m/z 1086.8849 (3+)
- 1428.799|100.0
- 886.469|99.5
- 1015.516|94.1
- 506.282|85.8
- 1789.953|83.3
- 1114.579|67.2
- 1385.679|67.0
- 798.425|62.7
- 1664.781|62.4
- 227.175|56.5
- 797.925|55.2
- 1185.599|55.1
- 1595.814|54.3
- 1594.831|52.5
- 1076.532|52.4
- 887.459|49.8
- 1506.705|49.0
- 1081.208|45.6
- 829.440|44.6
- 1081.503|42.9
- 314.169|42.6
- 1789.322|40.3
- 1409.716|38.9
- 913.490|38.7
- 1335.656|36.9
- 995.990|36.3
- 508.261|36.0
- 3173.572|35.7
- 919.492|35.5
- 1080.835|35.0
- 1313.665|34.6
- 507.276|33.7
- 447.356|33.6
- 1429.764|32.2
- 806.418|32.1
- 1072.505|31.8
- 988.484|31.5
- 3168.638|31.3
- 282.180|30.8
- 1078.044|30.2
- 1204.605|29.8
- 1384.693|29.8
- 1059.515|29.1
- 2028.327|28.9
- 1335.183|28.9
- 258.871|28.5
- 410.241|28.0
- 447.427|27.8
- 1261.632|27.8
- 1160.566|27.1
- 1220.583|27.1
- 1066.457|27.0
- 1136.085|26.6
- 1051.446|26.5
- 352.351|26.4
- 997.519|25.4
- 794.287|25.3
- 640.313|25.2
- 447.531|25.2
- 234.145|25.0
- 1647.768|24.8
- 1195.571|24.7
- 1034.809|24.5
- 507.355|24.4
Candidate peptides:
1. DVVFNYLHATAFQGTPLAQAVEGPSENVRK [high]
Calculated mass: 3257.6469 Da | Protein's organism: Homo sapiens | Precursor neutral mass: 3257.633 Da
Peaks accounted for: PLA internal 282.180 | b3 314.169 | y9++ 508.261 | y15++ 797.925 | y15++ isotope 798.425 | y7 829.440 | y8 886.469 | b8 988.484 | y9-H2O 997.519 | y9 1015.516 | b9 1059.515 | precursor-NH3+++ 1081.208 | y10 1114.579 | y22++ 1136.085 | b10 1160.566 | y11 1185.599 | y23++ 1204.605 | y12 1313.665 | y13 1384.693 | b13 1506.705 | y15 1594.831 | b15-NH3 1647.768 | b15 1664.781

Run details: In terms of species, the sample is from Homo sapiens. Recorded for this sample: strain: HEK293; material: cell lysate; extract: GFP-Trap affinity pull-down. Protein digestion was performed with trypsin. Fragmentation was carried out by HCD, with Q Exactive HF-X as the instrument.